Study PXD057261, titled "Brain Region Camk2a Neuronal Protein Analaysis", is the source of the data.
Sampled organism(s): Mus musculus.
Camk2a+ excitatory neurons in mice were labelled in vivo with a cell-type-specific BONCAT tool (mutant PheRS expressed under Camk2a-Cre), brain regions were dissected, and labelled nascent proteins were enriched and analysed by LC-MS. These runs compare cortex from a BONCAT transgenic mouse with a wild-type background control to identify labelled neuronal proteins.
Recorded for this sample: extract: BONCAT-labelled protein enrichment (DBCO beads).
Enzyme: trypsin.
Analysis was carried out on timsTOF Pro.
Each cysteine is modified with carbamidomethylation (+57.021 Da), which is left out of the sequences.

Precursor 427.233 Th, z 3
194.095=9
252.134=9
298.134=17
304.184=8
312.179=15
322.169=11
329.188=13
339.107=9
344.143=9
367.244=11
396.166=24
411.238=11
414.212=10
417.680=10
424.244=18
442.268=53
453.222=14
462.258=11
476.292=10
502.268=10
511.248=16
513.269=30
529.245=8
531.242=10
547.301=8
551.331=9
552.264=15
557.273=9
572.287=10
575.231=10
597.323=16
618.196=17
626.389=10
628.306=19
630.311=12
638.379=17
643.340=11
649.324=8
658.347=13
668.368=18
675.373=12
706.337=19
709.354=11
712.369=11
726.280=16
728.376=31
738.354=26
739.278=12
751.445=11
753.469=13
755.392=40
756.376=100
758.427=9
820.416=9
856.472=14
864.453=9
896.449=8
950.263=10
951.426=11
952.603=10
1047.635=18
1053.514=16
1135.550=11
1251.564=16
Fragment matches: 312.179 [y2], 638.379 [y5], 751.445 [y6], 502.268 [y8^2+], 414.212 [b3], 529.245 [b4], 756.376 [b6], 738.354 [b6-H2O], 728.376 [a6]
Possible identities:
1. YLHS(+27.99)LNIVHR, probability 0.75
2. (+27.99)-YLHSLNIVHR, probability 0.15
The fragments leave the site open.
Organism: Mus musculus